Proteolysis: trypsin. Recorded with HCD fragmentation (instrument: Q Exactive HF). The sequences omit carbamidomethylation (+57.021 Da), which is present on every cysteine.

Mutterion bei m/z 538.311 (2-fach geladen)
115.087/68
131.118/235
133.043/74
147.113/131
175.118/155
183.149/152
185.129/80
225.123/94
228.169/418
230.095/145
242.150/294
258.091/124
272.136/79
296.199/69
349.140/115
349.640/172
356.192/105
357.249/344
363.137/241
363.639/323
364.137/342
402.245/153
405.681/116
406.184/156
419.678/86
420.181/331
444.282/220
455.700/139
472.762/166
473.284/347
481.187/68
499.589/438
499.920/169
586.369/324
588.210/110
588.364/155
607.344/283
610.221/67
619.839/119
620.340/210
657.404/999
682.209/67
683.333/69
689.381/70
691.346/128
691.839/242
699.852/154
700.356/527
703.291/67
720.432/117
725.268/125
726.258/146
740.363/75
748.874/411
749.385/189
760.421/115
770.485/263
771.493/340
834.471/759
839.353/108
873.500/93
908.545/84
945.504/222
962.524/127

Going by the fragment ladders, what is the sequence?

The precursor appears at m/z 538.311 with charge 2+; its neutral mass is 1074.607 Da.

With water plus a proton (19.018) as the starting point, the y ladder from the C-terminus reads:
y1 147.113: +128.095 = K
y3 357.249: +210.136 = a gap that fits L/I + P (order open)
y4 444.282: +87.033 = S
y5 607.344: +163.062 = Y
y6 720.432: +113.088 = L/I
y7 834.471: +114.039 = N
y8 962.524: +128.053 = Q
Taking the last y ion from MH+ leaves 113.09 = L/I

b-ion series, N-terminus onward, starting at 1.007 (a proton):
b2 242.150: +241.143 = a gap that fits L/I + Q (order open)
b3 356.192: +114.042 = N

What the steps support is LQNLYS[210.136]K; they leave the rest open. Each L may be isoleucine.

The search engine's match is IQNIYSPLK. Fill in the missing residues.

210.136: PL, 210.137 by calculation
Total: 1074.607 Da calculated, 1074.607 Da from the precursor.

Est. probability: 0.99
Assigned peaks: 834.471: y7, 357.249: y3, 242.150: b2, 607.344: y5, 945.504: y8-NH3, 444.282: y4, 472.762: y8-H2O++, 147.113: y1, 962.524: y8, 720.432: y6, 356.192: b3, 225.123: b2-NH3